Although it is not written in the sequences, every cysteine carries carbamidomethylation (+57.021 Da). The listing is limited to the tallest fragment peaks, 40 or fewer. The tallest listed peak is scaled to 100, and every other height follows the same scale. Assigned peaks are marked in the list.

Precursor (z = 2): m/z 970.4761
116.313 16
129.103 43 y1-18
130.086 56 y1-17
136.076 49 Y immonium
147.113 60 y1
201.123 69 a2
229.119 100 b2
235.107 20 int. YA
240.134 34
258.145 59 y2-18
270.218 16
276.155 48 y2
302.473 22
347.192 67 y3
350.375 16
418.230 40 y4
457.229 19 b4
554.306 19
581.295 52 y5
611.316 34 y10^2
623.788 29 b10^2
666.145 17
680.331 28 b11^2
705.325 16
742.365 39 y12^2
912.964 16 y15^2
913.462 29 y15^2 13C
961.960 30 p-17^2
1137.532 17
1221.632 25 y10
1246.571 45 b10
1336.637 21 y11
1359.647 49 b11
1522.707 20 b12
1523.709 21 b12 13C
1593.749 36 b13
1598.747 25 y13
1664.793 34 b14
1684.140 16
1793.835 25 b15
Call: DLIDFDDRQQIYAAEK
ID confidence: 99%
Molecular formula: C85H130N22O30
Precursor error: +2.7 ppm
Matched intensity: 86%
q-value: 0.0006
Precursor neutral mass: 1938.938 Da

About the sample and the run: Sample source (organism): Homo sapiens. Conditions of this sample: material: skin epidermis. Protease: trypsin. Acquisition: HCD on Q Exactive.